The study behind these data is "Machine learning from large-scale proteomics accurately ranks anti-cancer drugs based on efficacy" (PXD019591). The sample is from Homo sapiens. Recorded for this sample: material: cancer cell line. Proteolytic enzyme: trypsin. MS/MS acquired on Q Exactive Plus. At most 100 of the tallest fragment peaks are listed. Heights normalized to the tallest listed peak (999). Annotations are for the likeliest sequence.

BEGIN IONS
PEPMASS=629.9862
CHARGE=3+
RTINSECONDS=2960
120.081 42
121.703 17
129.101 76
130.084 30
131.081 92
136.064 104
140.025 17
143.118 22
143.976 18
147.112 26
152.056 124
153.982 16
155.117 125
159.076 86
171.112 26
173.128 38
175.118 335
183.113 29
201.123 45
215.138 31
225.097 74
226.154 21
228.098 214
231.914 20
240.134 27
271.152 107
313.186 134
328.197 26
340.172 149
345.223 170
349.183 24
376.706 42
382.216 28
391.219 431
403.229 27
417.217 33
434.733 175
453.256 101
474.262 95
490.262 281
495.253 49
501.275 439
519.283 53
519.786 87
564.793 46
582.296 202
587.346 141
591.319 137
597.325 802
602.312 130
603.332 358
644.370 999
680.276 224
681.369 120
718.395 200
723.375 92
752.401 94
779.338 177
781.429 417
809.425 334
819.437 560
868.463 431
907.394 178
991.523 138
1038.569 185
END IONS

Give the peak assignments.
mz,ion
175.118,y1 +R
345.223,y3 +GL
474.262,y4 +E
587.346,y5 +L
644.370,y6 +G
781.429,y7 +H
391.219,y7++
868.463,y8 +S
434.733,y8++
1038.569,y10 +GL
519.786,y10++
271.152,b2 +RN
680.276,b5 +S(ph)IE
779.338,b6 +V
907.394,b8 +AG
328.197,y3-NH3
382.216,y7-H2O++
340.172,b3-H3PO4
453.256,b4-H3PO4
582.296,b5-H3PO4
681.369,b6-H3PO4
752.401,b7-H3PO4
376.706,b7-H3PO4++
809.425,b8-H3PO4
602.312,b12-H3PO4++
723.375,b14-H3PO4++
597.325,parent-H3PO4+++
143.118,internal VA-CO
171.112,internal VA
173.128,internal LS-CO
183.113,internal LS-H2O
201.123,internal LS
225.097,internal SH

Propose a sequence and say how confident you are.
1. RNS(ph)IEVAGLSHGLEGLR, probability 0.99

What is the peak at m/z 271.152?
m/z 271.152 represents b2, namely the first 2 residues (RN), charge 1+.

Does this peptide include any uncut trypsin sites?
1 found, after R1.

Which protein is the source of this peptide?
Tyrosine-protein phosphatase non-receptor type 21 (PTPN21, Q16825), residues 635 to 651.

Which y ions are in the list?
y1, y3, y4, y5, y6, y7, y8 and y10.